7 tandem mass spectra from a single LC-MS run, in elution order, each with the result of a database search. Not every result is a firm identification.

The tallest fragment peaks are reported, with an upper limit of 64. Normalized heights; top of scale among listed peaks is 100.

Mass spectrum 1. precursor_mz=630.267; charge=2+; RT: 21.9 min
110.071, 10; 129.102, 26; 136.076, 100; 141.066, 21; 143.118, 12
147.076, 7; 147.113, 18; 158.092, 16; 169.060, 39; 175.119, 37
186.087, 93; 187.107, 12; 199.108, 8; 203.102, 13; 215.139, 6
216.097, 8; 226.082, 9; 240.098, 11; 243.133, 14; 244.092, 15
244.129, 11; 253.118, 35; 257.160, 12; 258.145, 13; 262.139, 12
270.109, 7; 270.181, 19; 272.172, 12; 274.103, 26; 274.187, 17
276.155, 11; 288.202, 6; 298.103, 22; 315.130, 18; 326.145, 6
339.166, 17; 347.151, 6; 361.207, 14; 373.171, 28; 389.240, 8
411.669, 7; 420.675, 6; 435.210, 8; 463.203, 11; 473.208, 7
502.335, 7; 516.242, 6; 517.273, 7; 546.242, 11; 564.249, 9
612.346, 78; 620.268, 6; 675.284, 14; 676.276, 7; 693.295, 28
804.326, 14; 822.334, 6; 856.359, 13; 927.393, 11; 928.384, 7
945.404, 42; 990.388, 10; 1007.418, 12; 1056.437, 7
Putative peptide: ANEPNNHTEYA
Chance of being right: 60%
Lower-ranked matches: none
Ions assigned: 136.076 [immonium Y] | 186.087 [b2+] | 945.404 [y8+] | 169.060 [b2-NH3+] | 253.118 [y2+] | 693.295 [int PNNHTE] | 298.103 [b3-NH3+] | 315.130 [b3+] | 158.092 [a2+] | 1007.418 [b9+] | 463.203 [int PNNH] | 927.393 [y8-H2O+] | 110.071 [immonium H] | 990.388 [b9-NH3+] | 564.249 [int PNNHT] | 928.384 [y8-NH3+] | 473.208 [y8++] | 1056.437 [y9-H2O+] | 326.145 [int PNN] | 620.268 [y5+]

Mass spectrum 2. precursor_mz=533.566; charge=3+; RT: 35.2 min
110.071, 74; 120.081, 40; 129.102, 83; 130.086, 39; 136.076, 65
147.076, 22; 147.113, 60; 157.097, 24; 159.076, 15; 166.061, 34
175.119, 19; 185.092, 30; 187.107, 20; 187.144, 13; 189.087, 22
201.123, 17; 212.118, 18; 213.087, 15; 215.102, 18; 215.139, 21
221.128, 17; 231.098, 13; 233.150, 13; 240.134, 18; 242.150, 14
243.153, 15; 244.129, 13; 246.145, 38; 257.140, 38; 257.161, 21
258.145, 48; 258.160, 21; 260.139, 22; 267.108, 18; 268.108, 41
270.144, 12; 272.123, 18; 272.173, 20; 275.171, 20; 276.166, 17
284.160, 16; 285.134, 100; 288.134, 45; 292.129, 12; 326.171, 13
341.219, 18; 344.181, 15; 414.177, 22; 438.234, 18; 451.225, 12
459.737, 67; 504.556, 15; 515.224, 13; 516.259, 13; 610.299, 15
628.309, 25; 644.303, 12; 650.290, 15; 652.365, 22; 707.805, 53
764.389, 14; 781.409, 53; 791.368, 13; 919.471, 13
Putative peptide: SPDC(cam)TH(cam)DNPLETR
Chance of being right: 30%
Lower-ranked matches: SPDC(cam)THDNPLE(cam)TR 5%; SPDC(cam)THD(cam)NPLETR 5%
The fragments leave the site open.
Ions assigned (best match): 110.071 [immonium H] | 707.805 [y11++] | 185.092 [b2+] | 157.097 [a2+] | 175.119 [y1+] | 272.123 [a3+] | 276.166 [y2+] | 650.290 [y10++] | 504.556 [y12+++]

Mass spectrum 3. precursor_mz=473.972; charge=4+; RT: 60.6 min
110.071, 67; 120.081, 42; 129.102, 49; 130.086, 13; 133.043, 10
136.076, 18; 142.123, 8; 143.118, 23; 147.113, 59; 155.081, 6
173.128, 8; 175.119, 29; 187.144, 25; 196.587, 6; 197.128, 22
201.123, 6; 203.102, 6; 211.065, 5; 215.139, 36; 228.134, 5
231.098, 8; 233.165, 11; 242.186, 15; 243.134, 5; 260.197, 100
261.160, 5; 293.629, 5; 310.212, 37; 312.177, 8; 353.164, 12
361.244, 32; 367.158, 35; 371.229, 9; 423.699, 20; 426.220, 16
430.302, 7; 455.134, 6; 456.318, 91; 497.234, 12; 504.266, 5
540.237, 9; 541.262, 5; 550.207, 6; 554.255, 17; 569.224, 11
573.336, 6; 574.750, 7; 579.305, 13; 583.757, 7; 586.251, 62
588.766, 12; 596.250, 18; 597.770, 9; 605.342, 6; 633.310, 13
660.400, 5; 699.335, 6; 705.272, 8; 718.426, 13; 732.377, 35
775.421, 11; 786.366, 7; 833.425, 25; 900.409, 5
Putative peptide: M(ox)HE(-h2o)SLHLFNSIC(cam)NHR
Chance of being right: 45%
Lower-ranked matches: M(ox)HES(-h2o)LHLFNSIC(cam)NHR 40%
The fragments leave the site open.
Ions assigned (best match): 110.071 [immonium H] | 586.251 [y4+] | 120.081 [immonium F] | 367.158 [b6++] | 175.119 [y1+] | 423.699 [b7++] | 596.250 [b5+] | 554.255 [b9++] | 426.220 [y3+] | 497.234 [b8++] | 588.766 [b10-H2O++] | 569.224 [y4-NH3+] | 133.043 [immonium C(cam)] | 597.770 [b10++] | 312.177 [y2+] | 786.366 [y6+] | 699.335 [y5+] | 293.629 [y4++] | 900.409 [y7+]

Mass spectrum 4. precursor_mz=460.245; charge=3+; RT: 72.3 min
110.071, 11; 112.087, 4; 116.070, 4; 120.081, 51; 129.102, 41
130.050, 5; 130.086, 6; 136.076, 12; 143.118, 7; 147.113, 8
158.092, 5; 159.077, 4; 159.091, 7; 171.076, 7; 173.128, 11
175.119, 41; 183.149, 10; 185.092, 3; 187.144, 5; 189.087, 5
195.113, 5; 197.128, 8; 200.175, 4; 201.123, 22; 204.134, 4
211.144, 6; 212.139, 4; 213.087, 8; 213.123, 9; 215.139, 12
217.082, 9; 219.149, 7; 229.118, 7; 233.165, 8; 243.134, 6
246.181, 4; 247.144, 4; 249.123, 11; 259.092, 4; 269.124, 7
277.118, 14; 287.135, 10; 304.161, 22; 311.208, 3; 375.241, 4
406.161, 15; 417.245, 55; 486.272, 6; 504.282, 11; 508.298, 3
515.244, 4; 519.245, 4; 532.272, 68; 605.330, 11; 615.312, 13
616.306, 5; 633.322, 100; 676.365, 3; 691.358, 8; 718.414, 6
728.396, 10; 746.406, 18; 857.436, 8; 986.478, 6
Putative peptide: KVFEELTDIER
Chance of being right: 99%
Lower-ranked matches: none
Ions assigned: 633.322 [b5+] | 532.272 [y4+] | 417.245 [y3+] | 120.081 [immonium F] | 175.119 [y1+] | 304.161 [y2+] | 201.123 [int DI-CO] | 746.406 [b6+] | 406.161 [int FEE] | 277.118 [int FE] | 615.312 [b5-H2O+] | 215.139 [int LT] | 249.123 [int FE-CO] | 605.330 [a5+] | 504.282 [b4+] | 728.396 [b6-H2O+] | 287.135 [y2-NH3+] | 217.082 [int TD] | 857.436 [y7-H2O+] | 197.128 [int LT-H2O] | 229.118 [int DI] | 219.149 [int VF-CO] | 986.478 [y8-H2O+] | 718.414 [a6+] | 211.144 [b2-NH3+] | 486.272 [b4-H2O+] | 243.134 [int EL] | 187.144 [int LT-CO] | 158.092 [y1-NH3+] | 189.087 [int TD-CO] | 247.144 [int VF] | 375.241 [b3+] | 515.244 [y4-NH3+] | 200.175 [a2+] | 112.087 [immonium R-NH3] | 259.092 [int EE] | 519.245 [int FEEL]

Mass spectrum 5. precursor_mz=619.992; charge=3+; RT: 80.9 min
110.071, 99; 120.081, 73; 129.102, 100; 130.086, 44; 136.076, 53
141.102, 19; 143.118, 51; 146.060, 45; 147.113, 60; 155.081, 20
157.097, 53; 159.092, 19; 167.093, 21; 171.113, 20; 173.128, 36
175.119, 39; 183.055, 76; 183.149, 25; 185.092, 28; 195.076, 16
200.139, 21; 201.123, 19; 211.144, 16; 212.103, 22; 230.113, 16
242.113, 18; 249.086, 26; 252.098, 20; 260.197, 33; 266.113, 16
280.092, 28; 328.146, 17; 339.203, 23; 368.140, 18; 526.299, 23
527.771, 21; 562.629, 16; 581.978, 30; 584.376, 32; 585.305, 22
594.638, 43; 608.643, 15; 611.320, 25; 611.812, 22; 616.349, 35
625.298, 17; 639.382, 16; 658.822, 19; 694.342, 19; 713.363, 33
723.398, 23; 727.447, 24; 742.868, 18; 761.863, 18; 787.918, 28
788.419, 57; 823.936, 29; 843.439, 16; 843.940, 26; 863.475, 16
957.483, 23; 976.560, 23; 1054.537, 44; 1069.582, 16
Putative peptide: NPAYEH(cam)ILSHLHEIK
Chance of being right: 65%
Lower-ranked matches: NPAYE(cam)HILSHLHEIK 5%
The fragments leave the site open.
Ions assigned (best match): 129.102 [y1-H2O+] | 110.071 [immonium H] | 147.113 [y1+] | 788.419 [y12++] | 136.076 [immonium Y] | 130.086 [y1-NH3+] | 260.197 [y2+] | 581.978 [y14+++] | 823.936 [y13++] | 976.560 [y8+] | 526.299 [y4+] | 212.103 [b2+] | 863.475 [y7+] | 195.076 [b2-NH3+] | 266.113 [b3-NH3+] | 639.382 [y5+]

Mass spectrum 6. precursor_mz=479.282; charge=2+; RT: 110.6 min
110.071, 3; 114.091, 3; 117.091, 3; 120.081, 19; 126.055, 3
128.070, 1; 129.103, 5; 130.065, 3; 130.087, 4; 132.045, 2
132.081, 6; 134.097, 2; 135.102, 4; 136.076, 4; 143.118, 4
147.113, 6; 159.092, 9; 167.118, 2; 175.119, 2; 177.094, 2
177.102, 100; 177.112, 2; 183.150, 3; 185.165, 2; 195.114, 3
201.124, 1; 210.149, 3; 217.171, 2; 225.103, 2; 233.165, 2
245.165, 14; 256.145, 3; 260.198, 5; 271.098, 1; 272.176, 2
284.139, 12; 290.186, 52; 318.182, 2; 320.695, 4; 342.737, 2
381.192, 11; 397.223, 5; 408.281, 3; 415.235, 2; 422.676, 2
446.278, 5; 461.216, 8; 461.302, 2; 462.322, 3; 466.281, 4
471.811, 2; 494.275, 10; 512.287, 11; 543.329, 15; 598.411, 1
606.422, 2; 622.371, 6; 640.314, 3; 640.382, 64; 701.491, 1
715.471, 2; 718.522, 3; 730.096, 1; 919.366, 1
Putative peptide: (cam)-FIPPWLK
Chance of being right: 55%
Lower-ranked matches: none
Ions assigned: 177.102 [a1+] | 640.382 [y5+] | 290.186 [a2+] | 120.081 [immonium F] | 543.329 [y4+] | 284.139 [int PW] | 512.287 [b4+] | 381.192 [int PPW] | 494.275 [b4-H2O+] | 159.092 [immonium W] | 147.113 [y1+] | 397.223 [b3-H2O+] | 129.103 [y1-H2O+] | 260.198 [y2+] | 446.278 [y3+] | 130.087 [y1-NH3+] | 320.695 [y5++] | 195.114 [int PP] | 256.145 [int PW-CO] | 318.182 [b2+] | 415.235 [b3+] | 167.118 [int PP-CO]

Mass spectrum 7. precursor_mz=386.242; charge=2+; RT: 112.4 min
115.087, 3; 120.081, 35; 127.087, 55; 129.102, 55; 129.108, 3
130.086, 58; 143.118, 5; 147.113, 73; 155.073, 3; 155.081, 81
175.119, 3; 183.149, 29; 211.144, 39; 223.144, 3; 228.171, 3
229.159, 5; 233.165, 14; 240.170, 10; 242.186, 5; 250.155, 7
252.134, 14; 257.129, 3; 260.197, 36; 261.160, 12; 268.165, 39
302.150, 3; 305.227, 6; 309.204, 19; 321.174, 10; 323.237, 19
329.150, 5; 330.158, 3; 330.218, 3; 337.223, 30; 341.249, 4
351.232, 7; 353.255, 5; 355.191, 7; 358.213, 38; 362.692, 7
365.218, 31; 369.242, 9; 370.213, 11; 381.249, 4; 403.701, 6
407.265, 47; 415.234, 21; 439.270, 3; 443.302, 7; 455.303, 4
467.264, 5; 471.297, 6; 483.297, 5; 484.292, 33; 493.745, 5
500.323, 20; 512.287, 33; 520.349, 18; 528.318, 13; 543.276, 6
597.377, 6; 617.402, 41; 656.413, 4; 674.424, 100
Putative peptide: PGPLFLK
Chance of being right: 99%
Lower-ranked matches: none
Ions assigned: 674.424 [y6+] | 155.081 [b2+] | 147.113 [y1+] | 130.086 [y1-NH3+] | 127.087 [a2+] | 129.102 [y1-H2O+] | 407.265 [y3+] | 617.402 [y5+] | 268.165 [int GPL] | 211.144 [int PL] | 358.213 [int PLF] | 260.197 [y2+] | 120.081 [immonium F] | 512.287 [b5+] | 484.292 [a5+] | 365.218 [b4+] | 337.223 [a4+] | 183.149 [int PL-CO] | 415.234 [int GPLF] | 309.204 [y5++] | 520.349 [y4+] | 233.165 [int LF-CO] | 252.134 [b3+] | 261.160 [int LF] | 471.297 [int PLFL] | 242.186 [y2-H2O+]

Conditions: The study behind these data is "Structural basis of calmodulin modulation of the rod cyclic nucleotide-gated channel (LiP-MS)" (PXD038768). The specimen is from Bos taurus. Conditions of this sample: material: rod outer segment membranes. Enzyme used for proteolysis: trypsin. The instrument in this experiment was Orbitrap Exploris 480; ions were fragmented by HCD.